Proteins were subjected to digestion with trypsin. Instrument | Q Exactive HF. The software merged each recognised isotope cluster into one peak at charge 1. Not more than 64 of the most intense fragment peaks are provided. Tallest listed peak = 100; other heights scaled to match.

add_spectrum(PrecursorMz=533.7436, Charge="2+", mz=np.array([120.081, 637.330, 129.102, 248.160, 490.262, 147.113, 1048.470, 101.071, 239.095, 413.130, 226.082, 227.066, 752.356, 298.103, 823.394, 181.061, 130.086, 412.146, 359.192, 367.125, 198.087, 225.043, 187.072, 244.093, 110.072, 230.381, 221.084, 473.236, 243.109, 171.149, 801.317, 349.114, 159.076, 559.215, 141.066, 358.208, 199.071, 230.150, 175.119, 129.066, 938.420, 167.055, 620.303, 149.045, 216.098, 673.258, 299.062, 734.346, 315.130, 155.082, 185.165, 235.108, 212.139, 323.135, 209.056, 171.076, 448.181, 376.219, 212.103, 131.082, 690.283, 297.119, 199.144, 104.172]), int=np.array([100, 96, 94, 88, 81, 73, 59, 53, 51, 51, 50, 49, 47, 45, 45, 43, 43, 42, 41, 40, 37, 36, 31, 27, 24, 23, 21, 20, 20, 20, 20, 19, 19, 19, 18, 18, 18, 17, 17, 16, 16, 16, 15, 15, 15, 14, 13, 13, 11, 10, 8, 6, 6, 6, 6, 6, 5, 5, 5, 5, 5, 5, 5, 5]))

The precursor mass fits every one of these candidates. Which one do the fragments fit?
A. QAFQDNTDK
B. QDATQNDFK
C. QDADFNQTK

C
Number of matched b and y ions: 2 for A, 6 for B and 10 for C.

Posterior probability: 99%
Fragment assignments: 147.113 [y1], 248.160 [y2], 376.219 [y3], 490.262 [y4], 637.330 [y5], 752.356 [y6], 823.394 [y7], 938.420 [y8], 244.093 [b2], 315.130 [b3], 129.102 [y1-H2O], 130.086 [y1-NH3], 230.150 [y2-H2O], 358.208 [y3-H2O], 359.192 [y3-NH3], 473.236 [y4-NH3], 620.303 [y5-NH3], 734.346 [y6-H2O], 226.082 [b2-H2O], 227.066 [b2-NH3], 297.119 [b3-H2O], 298.103 [b3-NH3], 412.146 [b4-H2O], 413.130 [b4-NH3], 559.215 [b5-H2O], 673.258 [b6-H2O], 801.317 [b7-H2O], 101.071 [a1], 216.098 [a2], 159.076 [int DA-CO], 187.072 [int DA], 243.109 [int NQ], 448.181 [int ADFN], 120.081 [immonium F]